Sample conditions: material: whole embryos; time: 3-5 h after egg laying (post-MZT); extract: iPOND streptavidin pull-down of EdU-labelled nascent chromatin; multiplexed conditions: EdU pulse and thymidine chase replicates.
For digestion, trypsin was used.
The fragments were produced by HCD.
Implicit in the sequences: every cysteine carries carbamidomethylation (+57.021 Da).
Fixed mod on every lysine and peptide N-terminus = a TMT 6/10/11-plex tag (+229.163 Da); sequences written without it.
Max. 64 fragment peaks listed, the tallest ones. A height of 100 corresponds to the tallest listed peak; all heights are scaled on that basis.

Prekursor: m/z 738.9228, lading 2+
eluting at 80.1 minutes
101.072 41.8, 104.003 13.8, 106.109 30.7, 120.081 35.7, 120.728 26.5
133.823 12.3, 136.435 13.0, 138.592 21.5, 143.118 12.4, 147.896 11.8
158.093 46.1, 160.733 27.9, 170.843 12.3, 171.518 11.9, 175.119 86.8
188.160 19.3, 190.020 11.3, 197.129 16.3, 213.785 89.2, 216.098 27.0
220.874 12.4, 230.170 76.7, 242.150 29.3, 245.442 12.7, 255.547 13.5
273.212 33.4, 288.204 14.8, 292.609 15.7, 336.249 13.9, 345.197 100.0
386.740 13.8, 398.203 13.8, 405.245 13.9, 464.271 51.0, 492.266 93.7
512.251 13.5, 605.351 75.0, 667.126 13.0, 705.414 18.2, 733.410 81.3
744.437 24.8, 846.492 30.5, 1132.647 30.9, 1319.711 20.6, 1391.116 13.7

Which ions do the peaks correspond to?
imm. Q at 101.072, imm. F at 120.081, y(1)-NH3 at 158.093, y(1) at 175.119, int(SQ) at 216.098, cleaved tag at 230.170, int(IQ) at 242.150, y(2) at 288.204, b(1) at 345.197, a(2) at 464.271, b(2) at 492.266, b(3) at 605.351, a(4) at 705.414, b(4) at 733.410, y(6) at 744.437, b(5) at 846.492, y(9) at 1132.647

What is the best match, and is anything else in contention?
DFIQLSQQLR, secure, 99%

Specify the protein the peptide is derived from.
JIL-1 anchoring and stabilizing protein, isoform A (Jasper, Q9VAA9), residues 322 to 331.